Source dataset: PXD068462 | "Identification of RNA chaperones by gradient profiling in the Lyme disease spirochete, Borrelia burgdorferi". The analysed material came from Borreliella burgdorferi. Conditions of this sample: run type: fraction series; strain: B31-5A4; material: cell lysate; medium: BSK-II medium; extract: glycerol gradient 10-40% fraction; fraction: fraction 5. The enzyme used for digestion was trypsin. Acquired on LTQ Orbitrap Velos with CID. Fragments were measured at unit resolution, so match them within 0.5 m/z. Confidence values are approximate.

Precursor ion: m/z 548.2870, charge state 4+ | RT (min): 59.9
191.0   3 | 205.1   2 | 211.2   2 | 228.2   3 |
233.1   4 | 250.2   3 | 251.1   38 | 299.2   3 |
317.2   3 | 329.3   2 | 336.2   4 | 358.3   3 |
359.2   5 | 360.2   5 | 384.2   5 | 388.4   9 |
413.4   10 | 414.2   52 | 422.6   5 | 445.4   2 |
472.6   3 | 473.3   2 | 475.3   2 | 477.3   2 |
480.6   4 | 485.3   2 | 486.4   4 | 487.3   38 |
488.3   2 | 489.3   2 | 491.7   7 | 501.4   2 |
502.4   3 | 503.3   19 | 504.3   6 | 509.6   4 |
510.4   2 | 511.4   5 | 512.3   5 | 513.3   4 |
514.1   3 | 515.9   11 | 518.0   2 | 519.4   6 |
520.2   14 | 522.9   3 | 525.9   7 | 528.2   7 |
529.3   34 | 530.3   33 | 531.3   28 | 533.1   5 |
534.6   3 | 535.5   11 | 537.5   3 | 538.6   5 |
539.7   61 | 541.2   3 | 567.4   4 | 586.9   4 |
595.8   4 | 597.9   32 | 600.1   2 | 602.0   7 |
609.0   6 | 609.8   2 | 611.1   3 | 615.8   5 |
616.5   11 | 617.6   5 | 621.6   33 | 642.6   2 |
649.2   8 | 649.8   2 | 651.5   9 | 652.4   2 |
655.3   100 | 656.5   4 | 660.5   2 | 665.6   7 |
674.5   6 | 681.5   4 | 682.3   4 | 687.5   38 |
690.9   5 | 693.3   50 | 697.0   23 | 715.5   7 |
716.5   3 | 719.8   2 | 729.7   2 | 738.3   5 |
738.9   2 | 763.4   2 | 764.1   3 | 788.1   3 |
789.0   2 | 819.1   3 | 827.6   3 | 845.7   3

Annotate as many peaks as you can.
655.3 y_17+++
693.3 y_18+++
529.3 y_9++
621.6 y_16+++
597.9 y_15+++
503.3 y_4
616.5 y_5
651.5 y_11++
388.4 y_3
715.5 y_6
504.3 y_4 M+1
617.6 y_5 M+1
716.5 y_6 M+1
228.2 b_2
537.5 b_5
329.3 b_3

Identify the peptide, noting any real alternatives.
1) LNTAHQSHEDTIKVIDNVR | almost certain